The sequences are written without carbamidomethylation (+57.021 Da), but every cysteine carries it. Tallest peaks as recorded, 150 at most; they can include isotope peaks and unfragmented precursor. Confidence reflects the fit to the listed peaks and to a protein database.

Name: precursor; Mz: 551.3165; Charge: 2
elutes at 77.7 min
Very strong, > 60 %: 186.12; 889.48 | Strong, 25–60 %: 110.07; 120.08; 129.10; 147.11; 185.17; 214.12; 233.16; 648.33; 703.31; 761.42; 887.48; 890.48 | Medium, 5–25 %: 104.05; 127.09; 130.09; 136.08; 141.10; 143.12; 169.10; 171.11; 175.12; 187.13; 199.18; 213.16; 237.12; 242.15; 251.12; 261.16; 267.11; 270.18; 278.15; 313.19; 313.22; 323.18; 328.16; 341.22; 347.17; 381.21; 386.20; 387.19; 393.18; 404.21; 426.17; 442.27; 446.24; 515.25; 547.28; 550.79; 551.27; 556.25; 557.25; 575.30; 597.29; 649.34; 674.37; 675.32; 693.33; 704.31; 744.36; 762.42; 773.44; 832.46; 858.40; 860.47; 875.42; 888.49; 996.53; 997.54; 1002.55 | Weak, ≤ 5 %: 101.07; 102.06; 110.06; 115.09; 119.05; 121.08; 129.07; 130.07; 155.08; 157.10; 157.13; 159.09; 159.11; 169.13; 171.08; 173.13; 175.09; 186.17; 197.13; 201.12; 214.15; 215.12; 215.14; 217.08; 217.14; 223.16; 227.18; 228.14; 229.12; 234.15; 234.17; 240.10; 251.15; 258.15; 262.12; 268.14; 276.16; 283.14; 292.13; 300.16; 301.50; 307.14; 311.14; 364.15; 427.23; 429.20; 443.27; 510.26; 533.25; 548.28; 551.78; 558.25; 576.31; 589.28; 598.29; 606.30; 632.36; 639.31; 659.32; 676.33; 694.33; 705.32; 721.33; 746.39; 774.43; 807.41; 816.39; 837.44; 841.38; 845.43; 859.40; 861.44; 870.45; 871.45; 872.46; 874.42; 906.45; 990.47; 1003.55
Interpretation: VLGAITTAAER, 0.99
Mods: none
Calculated monoisotopic mass: 1100.6190 Da
Intensity explained: 30%
Bonds covered: 8 of 10
Observed mass: 1100.618 Da
What each peak is: 102.06 = Imm-E | 175.12 = y(1) | 185.17 = a(2) | 213.16 = b(2) | 242.15 = int LGA | 270.18 = b(3) | 313.22 = a(4) | 341.22 = b(4) | 381.21 = y(7)(2+) | 446.24 = y(4) | 547.28 = y(5) | 548.28 = y(5) 13C | 648.33 = y(6) | 649.34 = y(6) 13C | 761.42 = y(7) | 762.42 = y(7) 13C | 832.46 = y(8) | 889.48 = y(9) | 890.48 = y(9) 13C | 1002.55 = y(10) | 1003.55 = y(10) 13C

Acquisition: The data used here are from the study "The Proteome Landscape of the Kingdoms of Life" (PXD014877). The sample: organism: Gallus gallus; fraction: high-pH fraction 7. The peptides result from digestion with trypsin. Instrument: Q Exactive (fragmentation by HCD).